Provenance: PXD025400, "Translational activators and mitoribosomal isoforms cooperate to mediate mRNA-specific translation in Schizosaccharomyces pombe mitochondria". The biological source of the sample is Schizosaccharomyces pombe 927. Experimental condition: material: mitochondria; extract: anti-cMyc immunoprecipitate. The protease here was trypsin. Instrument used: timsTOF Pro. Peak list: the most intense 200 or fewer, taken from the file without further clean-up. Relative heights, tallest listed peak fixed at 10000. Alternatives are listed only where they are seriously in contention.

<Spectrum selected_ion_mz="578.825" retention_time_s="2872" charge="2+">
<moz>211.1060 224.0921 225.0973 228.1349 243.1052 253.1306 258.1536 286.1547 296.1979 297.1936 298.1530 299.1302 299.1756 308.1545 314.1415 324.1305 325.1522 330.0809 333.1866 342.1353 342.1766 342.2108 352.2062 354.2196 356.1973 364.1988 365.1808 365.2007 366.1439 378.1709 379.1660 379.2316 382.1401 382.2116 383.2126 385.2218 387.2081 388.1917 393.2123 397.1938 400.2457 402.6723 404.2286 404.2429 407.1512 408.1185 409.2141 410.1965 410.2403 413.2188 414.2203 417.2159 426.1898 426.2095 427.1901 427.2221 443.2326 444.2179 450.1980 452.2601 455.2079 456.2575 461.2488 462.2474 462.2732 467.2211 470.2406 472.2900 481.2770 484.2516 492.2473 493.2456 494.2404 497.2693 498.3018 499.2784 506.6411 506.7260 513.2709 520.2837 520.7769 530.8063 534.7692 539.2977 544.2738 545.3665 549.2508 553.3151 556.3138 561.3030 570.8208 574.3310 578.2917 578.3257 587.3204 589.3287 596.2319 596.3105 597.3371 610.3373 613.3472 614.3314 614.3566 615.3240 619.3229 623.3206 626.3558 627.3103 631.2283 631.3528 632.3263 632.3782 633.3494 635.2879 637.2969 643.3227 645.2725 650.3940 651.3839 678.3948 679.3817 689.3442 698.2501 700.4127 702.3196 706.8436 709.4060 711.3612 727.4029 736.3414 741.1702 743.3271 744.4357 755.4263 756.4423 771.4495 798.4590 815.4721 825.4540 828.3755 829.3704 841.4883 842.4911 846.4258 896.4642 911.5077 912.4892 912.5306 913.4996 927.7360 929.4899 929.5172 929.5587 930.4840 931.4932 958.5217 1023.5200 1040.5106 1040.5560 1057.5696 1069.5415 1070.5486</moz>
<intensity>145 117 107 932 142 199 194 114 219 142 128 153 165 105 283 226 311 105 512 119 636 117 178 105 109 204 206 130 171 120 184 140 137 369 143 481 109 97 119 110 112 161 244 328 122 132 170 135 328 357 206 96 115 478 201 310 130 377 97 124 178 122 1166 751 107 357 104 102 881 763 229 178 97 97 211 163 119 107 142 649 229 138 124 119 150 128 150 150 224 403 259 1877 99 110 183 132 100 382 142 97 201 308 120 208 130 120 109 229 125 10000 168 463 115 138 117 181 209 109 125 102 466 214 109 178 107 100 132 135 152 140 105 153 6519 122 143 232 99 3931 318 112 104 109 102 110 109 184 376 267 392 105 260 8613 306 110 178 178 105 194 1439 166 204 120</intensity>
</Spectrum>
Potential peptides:
- VQNALGLGAGTR: high
Mods: none
Monoisotopic mass: 1155.6360 Da
Matched intensity: 65%
Backbone bonds with an ion: 9 of 11
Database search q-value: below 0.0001
From protein: Uncharacterized J domain-containing protein C63.03 (SPCC63.03, Q9Y7T0)
Location: 137-148
Identified fragments: 211.1060 b2-17 | 228.1349 b2 | 258.1536 y2-18 | 325.1522 b3-17 | 333.1866 y3 | 342.1766 b3 | 385.2218 a4 | 404.2286 y4 | 413.2188 b4 | 414.2203 b4 M+1 | 443.2326 y5-18 | 444.2179 y5-17 | 456.2575 y10-18^2+ | 461.2488 y5 | 520.2837 y11-18^2+ | 520.7769 y11-17^2+ | 556.3138 y6-18 | 574.3310 y6 | 613.3472 y7-18 | 614.3314 y7-17 | 631.3528 y7 | 678.3948 b7-18 | 679.3817 b7-17 | 727.4029 y8-17 | 744.4357 y8 | 798.4590 y9-17 | 815.4721 y9 | 911.5077 y10-18 | 912.4892 y10-17 | 913.4996 y10-17 M+1 | 929.5172 y10 | 1040.5560 y11-17 | 1057.5696 y11